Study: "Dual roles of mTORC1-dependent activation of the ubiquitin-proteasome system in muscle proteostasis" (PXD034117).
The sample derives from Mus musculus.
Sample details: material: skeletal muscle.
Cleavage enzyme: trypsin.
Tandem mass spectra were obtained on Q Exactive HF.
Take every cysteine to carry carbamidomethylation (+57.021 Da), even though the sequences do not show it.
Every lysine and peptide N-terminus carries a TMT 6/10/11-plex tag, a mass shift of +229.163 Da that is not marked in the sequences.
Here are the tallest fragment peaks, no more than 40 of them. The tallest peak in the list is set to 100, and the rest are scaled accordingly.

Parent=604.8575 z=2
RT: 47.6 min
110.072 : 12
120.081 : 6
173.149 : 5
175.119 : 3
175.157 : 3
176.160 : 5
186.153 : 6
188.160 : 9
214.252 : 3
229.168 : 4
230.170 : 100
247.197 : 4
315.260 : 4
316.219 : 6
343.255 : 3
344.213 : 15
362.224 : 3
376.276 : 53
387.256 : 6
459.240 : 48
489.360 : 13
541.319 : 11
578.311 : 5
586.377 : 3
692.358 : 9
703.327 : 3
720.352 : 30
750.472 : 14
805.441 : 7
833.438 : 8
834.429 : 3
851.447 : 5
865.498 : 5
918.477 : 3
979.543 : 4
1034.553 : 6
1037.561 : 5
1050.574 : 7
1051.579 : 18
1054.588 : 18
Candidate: NDGFGIK
Match probability: 65%
Next best: DNGFGIK (5%)
Peak annotations (first sequence): {"230.170": "tag ion", "376.276": "y1", "459.240": "b2", "720.352": "b5", "344.213": "b1", "750.472": "y5", "489.360": "y2", "692.358": "a5", "833.438": "b6", "805.441": "a6", "120.081": "imm(F)", "316.219": "a1", "865.498": "y6", "703.327": "b5-NH3"}